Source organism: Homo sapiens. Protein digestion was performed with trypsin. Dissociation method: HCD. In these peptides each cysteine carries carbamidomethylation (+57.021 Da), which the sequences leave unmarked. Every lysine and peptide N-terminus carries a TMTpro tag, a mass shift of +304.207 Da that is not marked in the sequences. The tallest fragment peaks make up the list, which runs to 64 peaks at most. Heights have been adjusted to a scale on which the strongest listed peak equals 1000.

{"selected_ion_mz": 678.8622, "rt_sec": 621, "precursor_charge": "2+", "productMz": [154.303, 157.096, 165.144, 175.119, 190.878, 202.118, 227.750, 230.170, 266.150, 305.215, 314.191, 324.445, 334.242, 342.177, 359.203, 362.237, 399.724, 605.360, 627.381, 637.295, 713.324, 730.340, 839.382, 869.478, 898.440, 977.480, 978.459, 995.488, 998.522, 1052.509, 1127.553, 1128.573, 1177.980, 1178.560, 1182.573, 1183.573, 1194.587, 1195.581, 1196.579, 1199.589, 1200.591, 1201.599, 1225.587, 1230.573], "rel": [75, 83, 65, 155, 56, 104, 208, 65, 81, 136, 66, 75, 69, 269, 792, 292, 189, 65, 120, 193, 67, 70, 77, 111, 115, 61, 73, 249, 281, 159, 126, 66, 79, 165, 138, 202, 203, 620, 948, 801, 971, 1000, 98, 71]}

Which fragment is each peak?
- y(1) +R, 175.119
- y(3) +PS, 359.203
- y(7), 730.340
- y(9) +PA, 898.440
- y(10) +P, 995.488
- b(1) +G, 362.237
- b(4) +PPA, 627.381
- b(7) +NGA, 869.478
- b(8) +E, 998.522
- y(3)-NH3, 342.177
- y(7)-NH3, 713.324
- y(10)-H2O, 977.480
- y(10)-NH3, 978.459
- a(1), 334.242
- PPA internal, 266.150
- cleaved tag, 305.215

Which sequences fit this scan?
{"GPPANGAEPSR": 0.99}